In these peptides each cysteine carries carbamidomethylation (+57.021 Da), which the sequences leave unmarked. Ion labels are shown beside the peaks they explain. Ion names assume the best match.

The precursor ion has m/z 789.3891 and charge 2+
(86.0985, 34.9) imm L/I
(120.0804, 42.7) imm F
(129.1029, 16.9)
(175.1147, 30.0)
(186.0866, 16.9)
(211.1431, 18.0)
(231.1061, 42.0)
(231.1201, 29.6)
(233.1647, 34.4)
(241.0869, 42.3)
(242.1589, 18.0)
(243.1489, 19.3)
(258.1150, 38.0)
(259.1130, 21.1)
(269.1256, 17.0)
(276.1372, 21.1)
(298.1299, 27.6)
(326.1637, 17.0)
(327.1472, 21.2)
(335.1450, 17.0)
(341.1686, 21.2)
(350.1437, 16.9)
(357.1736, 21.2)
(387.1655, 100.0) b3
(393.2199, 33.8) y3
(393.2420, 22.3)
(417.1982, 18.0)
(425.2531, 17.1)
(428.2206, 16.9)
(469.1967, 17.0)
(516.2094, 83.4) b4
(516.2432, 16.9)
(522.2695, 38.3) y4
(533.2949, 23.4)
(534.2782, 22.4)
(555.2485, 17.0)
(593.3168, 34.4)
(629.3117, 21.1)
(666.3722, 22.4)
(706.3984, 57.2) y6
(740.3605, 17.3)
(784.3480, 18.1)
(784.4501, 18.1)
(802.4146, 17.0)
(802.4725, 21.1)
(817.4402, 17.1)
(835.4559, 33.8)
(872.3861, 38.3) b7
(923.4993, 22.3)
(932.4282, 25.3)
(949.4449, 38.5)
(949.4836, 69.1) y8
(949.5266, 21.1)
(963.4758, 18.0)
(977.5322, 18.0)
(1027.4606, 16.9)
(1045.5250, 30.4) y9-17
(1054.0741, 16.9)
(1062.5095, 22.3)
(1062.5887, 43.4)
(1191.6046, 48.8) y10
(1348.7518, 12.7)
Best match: [-17.0265]-QFQELNELAEFAR (confident)
Mods: cyclisation to pyroglutamate on the N-terminus | Chemical formula: C71H104N18O23 | Calculated monoisotopic mass: 1576.7522 Da | Error: +7.3 ppm | Share of listed intensity explained: 33% | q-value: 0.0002 | Protein: Calcium release-activated calcium channel protein 1 (ORAI1, Q96D31) | Location: 269-281 | Protein's organism: Homo sapiens | Order taken from the database: Q1-Q3, N6-E7, L8-A9, F11-R13

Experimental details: The sample was obtained from Homo sapiens. The proteins were cleaved with trypsin. The peptides were measured on TripleTOF 5600.